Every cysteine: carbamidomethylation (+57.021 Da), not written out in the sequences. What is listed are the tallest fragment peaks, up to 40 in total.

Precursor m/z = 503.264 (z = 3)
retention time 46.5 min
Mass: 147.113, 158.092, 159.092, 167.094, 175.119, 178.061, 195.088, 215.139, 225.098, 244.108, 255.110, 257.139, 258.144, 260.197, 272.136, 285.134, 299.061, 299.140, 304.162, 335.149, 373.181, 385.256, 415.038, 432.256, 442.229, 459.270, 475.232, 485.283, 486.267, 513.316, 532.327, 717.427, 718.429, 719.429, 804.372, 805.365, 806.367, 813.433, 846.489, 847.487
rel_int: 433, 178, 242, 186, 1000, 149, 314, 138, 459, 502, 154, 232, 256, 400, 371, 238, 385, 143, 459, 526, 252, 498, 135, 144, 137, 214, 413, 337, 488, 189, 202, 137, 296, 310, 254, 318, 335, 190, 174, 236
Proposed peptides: {"GHSKPSTGGWQPLR": "fairly confident"}
Elemental formula: C66H102N22O19
Calculated mass: 1506.7692 Da
Backbone bonds with an ion: 5 of 13
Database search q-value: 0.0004
Taxon: Rattus norvegicus
Observed mass: 1506.770 Da
Cleavage: one end was not made by the enzyme
Assigned peaks: y1-NH3 158.092; W immonium 159.092; a2 167.094; y1 175.119; b2 195.088; y3 385.256; y4 513.316; y7 813.433

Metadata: The biological material was derived from Rattus norvegicus. The sample: strain: Sprague-Dawley; material: liver; treatment: none (standard diet alone); dose: 0 mg/kg body weight; medium: standard diet; time: 12 weeks. Proteins were proteolysed with trypsin. Instrument used: Q Exactive. Fragmentation used: HCD.